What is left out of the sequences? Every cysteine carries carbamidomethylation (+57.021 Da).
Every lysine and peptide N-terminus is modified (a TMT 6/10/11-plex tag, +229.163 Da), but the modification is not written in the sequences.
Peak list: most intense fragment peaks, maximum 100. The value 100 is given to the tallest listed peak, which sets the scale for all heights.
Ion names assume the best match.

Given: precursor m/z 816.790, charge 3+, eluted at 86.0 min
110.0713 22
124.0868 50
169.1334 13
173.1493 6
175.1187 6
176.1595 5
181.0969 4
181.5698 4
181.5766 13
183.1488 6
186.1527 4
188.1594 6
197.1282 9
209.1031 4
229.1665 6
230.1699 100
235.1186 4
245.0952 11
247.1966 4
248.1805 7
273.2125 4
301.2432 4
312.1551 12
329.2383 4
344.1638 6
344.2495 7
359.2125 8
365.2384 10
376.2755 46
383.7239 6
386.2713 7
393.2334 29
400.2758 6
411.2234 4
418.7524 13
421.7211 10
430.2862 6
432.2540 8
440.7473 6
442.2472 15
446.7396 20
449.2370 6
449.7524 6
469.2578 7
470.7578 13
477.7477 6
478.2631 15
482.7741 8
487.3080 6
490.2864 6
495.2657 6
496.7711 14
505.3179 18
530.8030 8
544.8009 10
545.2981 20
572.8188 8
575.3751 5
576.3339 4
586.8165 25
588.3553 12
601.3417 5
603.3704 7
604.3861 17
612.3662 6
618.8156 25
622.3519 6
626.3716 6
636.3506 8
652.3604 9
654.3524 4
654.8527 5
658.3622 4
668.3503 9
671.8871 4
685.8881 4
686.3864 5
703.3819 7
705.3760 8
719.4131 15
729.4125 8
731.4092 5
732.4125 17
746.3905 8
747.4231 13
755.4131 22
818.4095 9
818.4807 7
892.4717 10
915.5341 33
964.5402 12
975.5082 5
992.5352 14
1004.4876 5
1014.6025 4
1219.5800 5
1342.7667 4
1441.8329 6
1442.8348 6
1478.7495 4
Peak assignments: 376.2755 [y(1) +K], 505.3179 [y(2) +E], 604.3861 [y(3) +V], 719.4131 [y(4) +D], 818.4807 [y(5) +V], 915.5341 [y(6) +P], 1014.6025 [y(7) +V], 386.2713 [b(1) +R], 612.3662 [b(3) +PE], 383.7239 [b(5)^2 +GP], 432.2540 [b(6)^2 +P], 992.5352 [b(7) +E], 496.7711 [b(7)^2], 545.2981 [b(8)^2 +P], 618.8156 [b(9)^2 +M(ox)], 668.3503 [b(10)^2 +V], 487.3080 [y(2)-H2O], 449.7524 [y(6)-NH3^2], 652.3604 [b(4)-NH3], 975.5082 [b(7)-NH3], 964.5402 [a(7)], 312.1551 [internal PVD], 344.1638 [internal PM(ox)V], 411.2234 [internal VPVD], 230.1699 [tag ion]
Best hit: RPEGPPEPM(ox)VVVPVDVEK 99%
Modified residues: oxidation on M9
Elemental formula: C104[13C]8H184N24[15N]2O32S
Cleavages seen: 15 of 17
Residues the ladder does not order: P2-E3, G4-P5

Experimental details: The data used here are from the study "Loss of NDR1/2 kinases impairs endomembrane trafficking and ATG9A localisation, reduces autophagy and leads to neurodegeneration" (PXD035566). Source organism: Mus musculus. Experimental condition: strain: C57BL/6J background; material: hippocampus; time: postnatal day 20; extract: total proteome (phospho-enrichment flow-through), high-pH reversed-phase fraction; tmt mix: 5 control and 5 Ndr1/2 double knockout hippocampi; fraction: high-pH fraction 4. Cleaved with trypsin. The instrument in this experiment was Orbitrap Eclipse; ions were fragmented by HCD.